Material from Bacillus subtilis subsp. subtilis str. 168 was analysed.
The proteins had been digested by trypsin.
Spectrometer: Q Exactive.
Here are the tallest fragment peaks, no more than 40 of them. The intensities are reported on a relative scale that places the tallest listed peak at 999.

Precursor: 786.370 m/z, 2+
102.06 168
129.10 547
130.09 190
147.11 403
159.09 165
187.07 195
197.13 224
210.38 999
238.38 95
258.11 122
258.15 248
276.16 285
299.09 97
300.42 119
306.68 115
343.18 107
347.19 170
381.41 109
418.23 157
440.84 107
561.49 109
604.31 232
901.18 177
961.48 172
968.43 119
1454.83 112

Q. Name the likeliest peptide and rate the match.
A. (-17.03)-QIEQEKNDWAAEK
ID confidence: confident

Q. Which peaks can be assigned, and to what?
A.
- y1-H2O, 129.10
- y1, 147.11
- y2, 276.16
- y2-H2O, 258.15
- y5, 604.31
- a2, 197.13
- y1-NH3, 130.09
- y8, 961.48
- y3, 347.19
- imm. E, 102.06
- imm. W, 159.09
- y4, 418.23
- int(EQ), 258.11
- b8, 968.43

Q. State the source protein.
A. Probable flagellar assembly protein FliH (fliH, P23449), residues 25 to 37.